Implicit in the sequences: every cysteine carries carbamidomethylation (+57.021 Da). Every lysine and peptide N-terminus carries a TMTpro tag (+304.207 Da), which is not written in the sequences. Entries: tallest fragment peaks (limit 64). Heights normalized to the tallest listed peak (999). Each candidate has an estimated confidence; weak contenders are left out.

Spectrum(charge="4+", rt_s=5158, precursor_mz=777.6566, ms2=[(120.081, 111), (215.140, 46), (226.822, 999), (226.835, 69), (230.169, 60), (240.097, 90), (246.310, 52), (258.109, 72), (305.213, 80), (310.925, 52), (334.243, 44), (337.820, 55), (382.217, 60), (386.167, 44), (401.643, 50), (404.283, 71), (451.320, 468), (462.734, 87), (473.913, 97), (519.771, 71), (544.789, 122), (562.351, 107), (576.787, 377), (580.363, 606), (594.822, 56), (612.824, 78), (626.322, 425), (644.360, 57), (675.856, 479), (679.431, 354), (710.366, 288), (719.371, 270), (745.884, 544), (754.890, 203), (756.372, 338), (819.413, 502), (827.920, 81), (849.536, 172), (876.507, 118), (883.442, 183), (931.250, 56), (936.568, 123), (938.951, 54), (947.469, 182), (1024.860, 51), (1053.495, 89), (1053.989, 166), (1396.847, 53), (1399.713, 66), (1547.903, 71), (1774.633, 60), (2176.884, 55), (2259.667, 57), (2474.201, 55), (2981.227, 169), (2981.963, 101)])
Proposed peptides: {"AM[Oxidation]TYHLDVVSAEQQMFSGLVEK": "99%"}
Mods: oxidation on M2 | Elemental formula: C125[13C]14H221N29[15N]4O42S2 | Monoisotopic mass: 3106.5964 Da | Precursor mass error: +0.3 ppm | Intensity explained: 62% | Bond coverage: 14 of 21 | Precursor neutral mass: 3106.597 Da
Peak assignments: 120.081 = immonium F | 240.097 = internal-EQ-H2O | 258.109 = internal-EQ | 305.213 = whole tag | 386.167 = internal-EQQ | 451.320 = y1 | 462.734 = b5^2 | 562.351 = y2-H2O | 576.787 = b7^2 | 580.363 = y2 | 626.322 = b8^2 | 675.856 = b9^2 | 679.431 = y3 | 710.366 = b10-H2O^2 | 719.371 = b10^2 | 745.884 = b11-H2O^2 | 754.890 = b11^2 | 819.413 = b12^2 | 849.536 = y5 | 883.442 = b13^2 | 936.568 = y6 | 938.951 = b14-NH3^2 | 947.469 = b14^2

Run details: The digestion used trypsin. Spectrometer: Orbitrap Fusion Lumos.